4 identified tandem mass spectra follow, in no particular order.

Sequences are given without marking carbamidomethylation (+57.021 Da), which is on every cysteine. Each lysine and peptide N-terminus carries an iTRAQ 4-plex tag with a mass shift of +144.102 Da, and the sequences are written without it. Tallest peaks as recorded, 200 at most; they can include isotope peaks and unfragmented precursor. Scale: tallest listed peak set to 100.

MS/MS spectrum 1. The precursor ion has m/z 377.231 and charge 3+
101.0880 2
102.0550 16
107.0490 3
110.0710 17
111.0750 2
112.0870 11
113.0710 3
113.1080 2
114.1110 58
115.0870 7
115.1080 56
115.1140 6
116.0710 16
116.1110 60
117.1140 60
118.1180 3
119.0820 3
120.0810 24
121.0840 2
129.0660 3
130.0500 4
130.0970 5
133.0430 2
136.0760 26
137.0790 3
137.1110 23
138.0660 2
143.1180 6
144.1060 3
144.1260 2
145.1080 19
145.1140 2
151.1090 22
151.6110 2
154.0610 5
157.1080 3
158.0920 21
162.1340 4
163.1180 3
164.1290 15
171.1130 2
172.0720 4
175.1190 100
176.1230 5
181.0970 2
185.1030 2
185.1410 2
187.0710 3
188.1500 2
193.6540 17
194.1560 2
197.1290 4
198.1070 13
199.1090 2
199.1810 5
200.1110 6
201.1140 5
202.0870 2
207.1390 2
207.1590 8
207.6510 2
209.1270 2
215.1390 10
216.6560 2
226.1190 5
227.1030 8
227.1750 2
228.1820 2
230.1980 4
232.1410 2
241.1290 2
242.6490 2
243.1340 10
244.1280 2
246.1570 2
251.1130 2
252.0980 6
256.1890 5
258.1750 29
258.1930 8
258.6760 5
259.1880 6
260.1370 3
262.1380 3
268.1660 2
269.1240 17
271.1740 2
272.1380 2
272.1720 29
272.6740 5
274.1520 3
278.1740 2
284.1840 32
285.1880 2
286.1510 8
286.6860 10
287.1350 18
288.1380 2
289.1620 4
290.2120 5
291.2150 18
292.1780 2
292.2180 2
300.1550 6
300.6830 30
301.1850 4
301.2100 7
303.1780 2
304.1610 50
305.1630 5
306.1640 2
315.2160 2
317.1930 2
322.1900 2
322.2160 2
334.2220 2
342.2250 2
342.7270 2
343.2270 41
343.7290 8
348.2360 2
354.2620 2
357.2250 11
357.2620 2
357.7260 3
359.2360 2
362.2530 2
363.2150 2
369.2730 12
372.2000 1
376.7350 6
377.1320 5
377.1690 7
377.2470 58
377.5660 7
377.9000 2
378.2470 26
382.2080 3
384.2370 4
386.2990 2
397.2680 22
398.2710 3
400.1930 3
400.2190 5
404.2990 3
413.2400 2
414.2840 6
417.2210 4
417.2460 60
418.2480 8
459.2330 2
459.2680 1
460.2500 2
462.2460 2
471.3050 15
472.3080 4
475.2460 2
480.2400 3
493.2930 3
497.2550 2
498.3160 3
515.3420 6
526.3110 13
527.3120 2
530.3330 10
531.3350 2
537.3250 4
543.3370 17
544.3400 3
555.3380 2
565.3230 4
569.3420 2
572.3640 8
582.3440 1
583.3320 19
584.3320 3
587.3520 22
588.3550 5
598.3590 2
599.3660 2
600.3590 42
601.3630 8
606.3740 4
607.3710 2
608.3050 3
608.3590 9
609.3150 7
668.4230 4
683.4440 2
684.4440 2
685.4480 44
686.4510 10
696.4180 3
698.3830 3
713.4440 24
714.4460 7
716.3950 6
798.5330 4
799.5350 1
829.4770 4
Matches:
  RIEGLIER	high, 99%
Intensity explained: 57% | Cleavages seen: 7 of 7 | Order not shown by the fragments: none
Ions assigned:
102.0550 imm. E
112.0870 imm. R-NH3
114.1110 reporter
115.1080 reporter
115.1140 reporter
116.1110 reporter
117.1140 reporter
118.1180 reporter 13C
143.1180 GL-CO internal
145.1080 whole tag
151.1090 b1++
151.6110 b1++ 13C
157.1080 y1-H2O
158.0920 y1-NH3
171.1130 GL internal
175.1190 y1
176.1230 y1 13C
187.0710 EG internal
199.1810 LI-CO internal
207.6510 b2++
209.1270 y3++
215.1390 IE-CO internal
227.1750 LI internal
243.1340 IE internal
272.1720 b3++
272.6740 b3++ 13C
286.1510 y2-H2O
287.1350 y2-NH3
288.1380 y2-NH3 13C
300.1550 IEG internal
300.6830 b4++
301.1850 b4++ 13C
301.2100 b1
304.1610 y2
305.1630 y2 13C
306.1640 y2 13C2
357.2250 b5++
357.7260 b5++ 13C
386.2990 a2
397.2680 b2-NH3
398.2710 b2-NH3 13C
400.2190 y3-NH3
413.2400 IEGL internal
417.2460 y3
418.2480 y3 13C
515.3420 a3
526.3110 b3-NH3
527.3120 b3-NH3 13C
530.3330 y4
531.3350 y4 13C
543.3370 b3
544.3400 b3 13C
569.3420 y5-H2O
572.3640 a4
582.3440 b4-H2O
583.3320 b4-NH3
584.3320 b4-NH3 13C
587.3520 y5
588.3550 y5 13C
600.3590 b4
601.3630 b4 13C
685.4480 a5
686.4510 a5 13C
696.4180 b5-NH3
698.3830 y6-H2O
713.4440 b5
714.4460 b5 13C
716.3950 y6
829.4770 y7

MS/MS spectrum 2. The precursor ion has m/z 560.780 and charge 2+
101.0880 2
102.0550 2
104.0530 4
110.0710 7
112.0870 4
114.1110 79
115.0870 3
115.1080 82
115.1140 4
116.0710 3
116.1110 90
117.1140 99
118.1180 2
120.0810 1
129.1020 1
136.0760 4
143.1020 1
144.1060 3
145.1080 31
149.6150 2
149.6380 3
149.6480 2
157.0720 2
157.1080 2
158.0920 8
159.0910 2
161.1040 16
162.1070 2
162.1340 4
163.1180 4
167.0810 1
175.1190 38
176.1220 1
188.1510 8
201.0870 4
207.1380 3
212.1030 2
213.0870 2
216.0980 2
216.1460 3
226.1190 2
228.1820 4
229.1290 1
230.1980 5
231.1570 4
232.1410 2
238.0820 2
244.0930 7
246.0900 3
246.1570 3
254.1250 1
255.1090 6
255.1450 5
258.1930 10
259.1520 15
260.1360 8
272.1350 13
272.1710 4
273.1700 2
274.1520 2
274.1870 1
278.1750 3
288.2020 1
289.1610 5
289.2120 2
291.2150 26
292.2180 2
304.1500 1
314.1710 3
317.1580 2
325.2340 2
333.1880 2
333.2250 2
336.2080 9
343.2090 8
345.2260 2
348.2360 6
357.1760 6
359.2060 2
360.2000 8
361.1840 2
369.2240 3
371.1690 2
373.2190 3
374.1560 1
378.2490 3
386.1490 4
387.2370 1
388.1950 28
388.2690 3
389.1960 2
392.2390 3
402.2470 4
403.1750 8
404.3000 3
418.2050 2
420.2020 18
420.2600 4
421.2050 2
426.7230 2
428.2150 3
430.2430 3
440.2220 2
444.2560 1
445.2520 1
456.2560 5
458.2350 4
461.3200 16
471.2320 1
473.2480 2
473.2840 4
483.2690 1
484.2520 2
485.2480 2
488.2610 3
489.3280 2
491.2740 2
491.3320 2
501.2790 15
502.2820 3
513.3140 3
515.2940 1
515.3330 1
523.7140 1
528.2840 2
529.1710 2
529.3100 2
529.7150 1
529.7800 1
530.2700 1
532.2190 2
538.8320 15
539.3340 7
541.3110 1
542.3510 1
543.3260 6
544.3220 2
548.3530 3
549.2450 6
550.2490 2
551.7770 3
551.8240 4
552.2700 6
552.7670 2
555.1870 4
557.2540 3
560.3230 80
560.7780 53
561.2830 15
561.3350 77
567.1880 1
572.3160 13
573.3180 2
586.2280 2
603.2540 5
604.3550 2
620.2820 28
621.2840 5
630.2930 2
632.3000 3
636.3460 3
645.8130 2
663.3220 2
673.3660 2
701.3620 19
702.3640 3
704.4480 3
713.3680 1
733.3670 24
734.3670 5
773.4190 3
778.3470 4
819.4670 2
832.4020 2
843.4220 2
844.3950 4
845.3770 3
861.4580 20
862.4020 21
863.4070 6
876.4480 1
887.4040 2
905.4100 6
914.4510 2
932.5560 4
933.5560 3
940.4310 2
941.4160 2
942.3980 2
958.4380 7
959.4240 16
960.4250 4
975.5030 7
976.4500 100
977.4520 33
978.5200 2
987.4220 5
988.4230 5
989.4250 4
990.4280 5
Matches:
  NEIAEMNR	high, 99%
Intensity explained: 50% | Cleavages seen: 7 of 7 | Protein: Keratin, type II cytoskeletal 7 (Krt7, Q9DCV7) | Order not shown by the fragments: none
Ions assigned:
102.0550 imm. E
104.0530 imm. M
112.0870 imm. R-NH3
114.1110 reporter
115.1080 reporter
115.1140 reporter
116.1110 reporter
117.1140 reporter
118.1180 reporter 13C
145.1080 whole tag
157.1080 y1-H2O
158.0920 y1-NH3
175.1190 y1
176.1220 y1 13C
231.1570 a1
259.1520 b1
272.1350 y2-NH3
289.1610 y2
314.1710 EIA internal
360.2000 a2
371.1690 b2-NH3
388.1950 b2
389.1960 b2 13C
403.1750 y3-NH3
420.2020 y3
421.2050 y3 13C
473.2840 a3
483.2690 b3-H2O
484.2520 b3-NH3
501.2790 b3
502.2820 b3 13C
532.2190 y4-NH3
544.3220 a4
549.2450 y4
550.2490 y4 13C
551.7770 prec-H2O++
552.2700 prec-NH3++
552.7670 prec-NH3++ 13C
560.7780 prec++
561.2830 prec++ 13C
572.3160 b4
573.3180 b4 13C
603.2540 y5-NH3
620.2820 y5
621.2840 y5 13C
673.3660 a5
701.3620 b5
702.3640 b5 13C
733.3670 y6
734.3670 y6 13C
832.4020 b6
844.3950 y7-H2O
845.3770 y7-NH3
862.4020 y7
863.4070 y7 13C

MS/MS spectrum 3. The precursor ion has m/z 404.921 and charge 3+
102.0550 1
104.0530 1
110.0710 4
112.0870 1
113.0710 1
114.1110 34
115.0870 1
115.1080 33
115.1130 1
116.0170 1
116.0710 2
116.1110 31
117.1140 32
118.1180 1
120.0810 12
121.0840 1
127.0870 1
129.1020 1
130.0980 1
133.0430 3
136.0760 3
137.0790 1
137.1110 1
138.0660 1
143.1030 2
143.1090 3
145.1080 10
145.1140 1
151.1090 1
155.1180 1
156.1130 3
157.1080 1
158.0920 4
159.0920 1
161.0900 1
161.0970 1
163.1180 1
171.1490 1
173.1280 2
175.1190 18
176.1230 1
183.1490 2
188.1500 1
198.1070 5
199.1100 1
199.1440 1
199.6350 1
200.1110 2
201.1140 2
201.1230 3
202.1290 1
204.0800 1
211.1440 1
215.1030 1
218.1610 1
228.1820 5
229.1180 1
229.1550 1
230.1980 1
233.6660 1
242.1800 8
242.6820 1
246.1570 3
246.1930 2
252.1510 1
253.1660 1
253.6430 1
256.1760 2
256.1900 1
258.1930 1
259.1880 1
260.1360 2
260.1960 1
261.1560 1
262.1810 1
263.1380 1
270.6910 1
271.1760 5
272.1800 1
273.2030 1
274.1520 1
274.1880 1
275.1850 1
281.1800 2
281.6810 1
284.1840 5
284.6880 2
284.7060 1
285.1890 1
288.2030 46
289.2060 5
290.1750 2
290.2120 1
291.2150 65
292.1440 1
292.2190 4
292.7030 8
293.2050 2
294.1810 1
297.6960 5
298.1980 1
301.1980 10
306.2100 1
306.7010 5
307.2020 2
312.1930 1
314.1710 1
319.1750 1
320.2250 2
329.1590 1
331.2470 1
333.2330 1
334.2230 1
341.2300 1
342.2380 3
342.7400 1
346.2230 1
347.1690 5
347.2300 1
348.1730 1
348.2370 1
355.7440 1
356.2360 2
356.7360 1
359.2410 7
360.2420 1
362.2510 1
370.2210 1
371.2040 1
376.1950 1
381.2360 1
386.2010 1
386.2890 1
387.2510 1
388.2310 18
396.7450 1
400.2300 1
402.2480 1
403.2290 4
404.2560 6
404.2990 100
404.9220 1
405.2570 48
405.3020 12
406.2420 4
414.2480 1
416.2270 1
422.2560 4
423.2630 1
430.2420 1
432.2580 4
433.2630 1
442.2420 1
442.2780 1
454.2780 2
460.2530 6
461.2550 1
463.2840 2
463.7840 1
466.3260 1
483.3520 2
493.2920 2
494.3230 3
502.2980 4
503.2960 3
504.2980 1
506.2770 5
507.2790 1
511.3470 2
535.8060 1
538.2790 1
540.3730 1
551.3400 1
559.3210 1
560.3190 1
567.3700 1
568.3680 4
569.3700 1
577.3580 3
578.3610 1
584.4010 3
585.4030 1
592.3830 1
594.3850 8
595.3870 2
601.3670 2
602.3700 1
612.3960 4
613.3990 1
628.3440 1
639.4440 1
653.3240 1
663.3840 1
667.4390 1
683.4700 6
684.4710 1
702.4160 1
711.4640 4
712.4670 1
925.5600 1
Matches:
  RPLTVVDIR	high, 99%
Intensity explained: 38% | Cleavages seen: 8 of 8 | Protein: Cilia- and flagella-associated protein 77 (Cfap77, A0A087WRI3) | Order not shown by the fragments: none
Ions assigned:
112.0870 imm. R-NH3
114.1110 reporter
115.1080 reporter
115.1130 reporter
116.1110 reporter
117.1140 reporter
118.1180 reporter 13C
145.1080 whole tag
151.1090 b1++
157.1080 y1-H2O
158.0920 y1-NH3
175.1190 y1
176.1230 y1 13C
199.6350 b2++
256.1760 b3++
271.1760 y2-NH3
272.1800 y2-NH3 13C
288.2030 y2
289.2060 y2 13C
290.2120 y2 13C2
294.1810 PLT-H2O internal
297.6960 b4-H2O++
298.1980 b4-H2O++ 13C
306.7010 b4++
307.2020 b4++ 13C
312.1930 PLT internal
314.1710 VVD internal
347.2300 b5-H2O++
356.2360 b5++
356.7360 b5++ 13C
381.2360 b2-NH3
386.2010 y3-NH3
403.2290 y3
404.9220 prec+++
454.2780 b7-H2O++
463.2840 b7++
463.7840 b7++ 13C
483.3520 a3
494.3230 b3-NH3
502.2980 y4
511.3470 b3
584.4010 a4
585.4030 a4 13C
594.3850 b4-H2O
595.3870 b4-H2O 13C
601.3670 y5
602.3700 y5 13C
612.3960 b4
613.3990 b4 13C
683.4700 a5
684.4710 a5 13C
702.4160 y6
711.4640 b5
712.4670 b5 13C
925.5600 b7

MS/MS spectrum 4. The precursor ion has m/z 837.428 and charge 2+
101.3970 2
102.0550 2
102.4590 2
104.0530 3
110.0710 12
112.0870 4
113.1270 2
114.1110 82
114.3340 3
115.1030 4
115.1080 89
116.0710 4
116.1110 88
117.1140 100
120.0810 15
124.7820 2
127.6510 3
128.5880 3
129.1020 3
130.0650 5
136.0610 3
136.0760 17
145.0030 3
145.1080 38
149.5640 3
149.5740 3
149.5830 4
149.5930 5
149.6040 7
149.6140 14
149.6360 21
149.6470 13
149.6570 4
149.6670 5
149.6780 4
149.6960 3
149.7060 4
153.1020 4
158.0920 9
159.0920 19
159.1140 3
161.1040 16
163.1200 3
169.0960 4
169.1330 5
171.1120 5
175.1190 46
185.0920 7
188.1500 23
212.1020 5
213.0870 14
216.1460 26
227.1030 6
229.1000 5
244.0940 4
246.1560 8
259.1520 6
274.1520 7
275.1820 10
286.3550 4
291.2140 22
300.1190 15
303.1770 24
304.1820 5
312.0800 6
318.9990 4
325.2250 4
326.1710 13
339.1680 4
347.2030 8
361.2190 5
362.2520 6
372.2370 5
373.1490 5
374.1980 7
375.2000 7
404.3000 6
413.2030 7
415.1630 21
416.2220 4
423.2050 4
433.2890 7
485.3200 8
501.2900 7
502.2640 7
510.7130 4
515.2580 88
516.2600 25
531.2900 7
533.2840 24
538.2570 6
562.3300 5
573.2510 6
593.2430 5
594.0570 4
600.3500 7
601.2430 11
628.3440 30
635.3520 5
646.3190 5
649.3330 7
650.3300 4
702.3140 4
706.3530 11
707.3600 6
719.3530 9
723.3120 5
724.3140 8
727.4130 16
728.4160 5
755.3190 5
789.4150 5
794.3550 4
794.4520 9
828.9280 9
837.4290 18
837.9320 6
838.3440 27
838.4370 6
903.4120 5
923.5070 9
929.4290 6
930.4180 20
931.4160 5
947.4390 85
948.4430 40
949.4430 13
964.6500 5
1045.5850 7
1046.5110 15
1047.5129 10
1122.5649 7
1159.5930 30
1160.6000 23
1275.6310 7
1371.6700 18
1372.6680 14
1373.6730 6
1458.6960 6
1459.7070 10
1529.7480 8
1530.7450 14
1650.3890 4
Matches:
  ASPDLVPMGEWTAR	high, 99%
Intensity explained: 69% | Cleavages seen: 10 of 13 | Protein: AP-2 complex subunit alpha-1 (Ap2a1, P17426) | Order not shown by the fragments: P3-D4, P7-M8, G9-E10
Ions assigned:
102.0550 imm. E
104.0530 imm. M
112.0870 imm. R-NH3
114.1110 reporter
115.1030 reporter
115.1080 reporter
116.1110 reporter
117.1140 reporter
145.1080 whole tag
158.0920 y1-NH3
159.0920 imm. W
175.1190 y1
185.0920 SP internal
188.1500 a1
213.0870 PD internal
216.1460 b1
229.1000 PM internal
246.1560 y2
275.1820 a2
300.1190 SPD internal
303.1770 b2
304.1820 b2 13C
326.1710 PDL internal
347.2030 y3
372.2370 a3
373.1490 GEW internal
413.2030 SPDL internal
415.1630 PMGE internal
515.2580 b4
516.2600 b4 13C
533.2840 y4
600.3500 a5
601.2430 PMGEW internal
628.3440 b5
702.3140 y6-NH3
719.3530 y6
727.4130 b6
728.4160 b6 13C
837.4290 prec++
837.9320 prec++ 13C
838.4370 prec++ 13C2
929.4290 y8-H2O
930.4180 y8-NH3
931.4160 y8-NH3 13C
947.4390 y8
948.4430 y8 13C
949.4430 y8 13C2
1046.5110 y9
1047.5129 y9 13C
1159.5930 y10
1160.6000 y10 13C
1371.6700 y12
1372.6680 y12 13C
1373.6730 y12 13C2
1458.6960 y13
1459.7070 y13 13C

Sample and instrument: The sample derives from Mus musculus. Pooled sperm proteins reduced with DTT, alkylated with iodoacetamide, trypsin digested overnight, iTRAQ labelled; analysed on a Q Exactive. Protease: trypsin. Acquired on Q Exactive.